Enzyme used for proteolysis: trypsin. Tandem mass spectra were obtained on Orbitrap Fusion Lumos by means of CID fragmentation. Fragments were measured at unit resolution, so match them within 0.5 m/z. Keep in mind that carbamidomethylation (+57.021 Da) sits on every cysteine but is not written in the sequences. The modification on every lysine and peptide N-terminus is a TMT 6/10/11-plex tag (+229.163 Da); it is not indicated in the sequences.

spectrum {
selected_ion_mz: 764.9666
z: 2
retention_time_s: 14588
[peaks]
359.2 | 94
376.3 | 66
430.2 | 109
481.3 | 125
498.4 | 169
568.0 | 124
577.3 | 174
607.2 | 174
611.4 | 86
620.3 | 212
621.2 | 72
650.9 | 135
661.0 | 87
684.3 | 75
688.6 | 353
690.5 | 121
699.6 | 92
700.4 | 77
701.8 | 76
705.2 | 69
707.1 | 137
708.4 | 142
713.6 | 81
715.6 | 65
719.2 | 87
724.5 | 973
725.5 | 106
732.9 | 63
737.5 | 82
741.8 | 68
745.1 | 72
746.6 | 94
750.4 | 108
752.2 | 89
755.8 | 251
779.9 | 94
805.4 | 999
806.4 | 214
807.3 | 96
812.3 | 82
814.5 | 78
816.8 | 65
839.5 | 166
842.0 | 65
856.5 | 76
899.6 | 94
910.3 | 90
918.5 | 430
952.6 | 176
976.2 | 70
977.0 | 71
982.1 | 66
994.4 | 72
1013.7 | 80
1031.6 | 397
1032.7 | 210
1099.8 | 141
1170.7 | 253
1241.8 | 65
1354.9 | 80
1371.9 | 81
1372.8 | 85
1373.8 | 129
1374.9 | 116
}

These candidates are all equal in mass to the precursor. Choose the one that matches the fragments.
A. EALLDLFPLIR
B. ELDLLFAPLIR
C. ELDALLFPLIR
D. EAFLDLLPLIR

Option: D; peptide: EAFLDLLPLIR. Matched b and y ions stand at 8 for A, 7 for B, 6 for C and 16 for D.

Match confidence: 99%
Marked peaks: 359.2 -> b1, 430.2 -> b2, 481.3 -> y4-NH3, 498.4 -> y4, 577.3 -> b3, 611.4 -> y5, 690.5 -> b4, 724.5 -> y6, 725.5 -> y6 M+1, 805.4 -> b5, 806.4 -> b5 M+1, 839.5 -> y7, 918.5 -> b6, 952.6 -> y8, 1031.6 -> b7, 1032.7 -> b7 M+1, 1099.8 -> y9, 1170.7 -> y10, 1241.8 -> b9, 1354.9 -> b10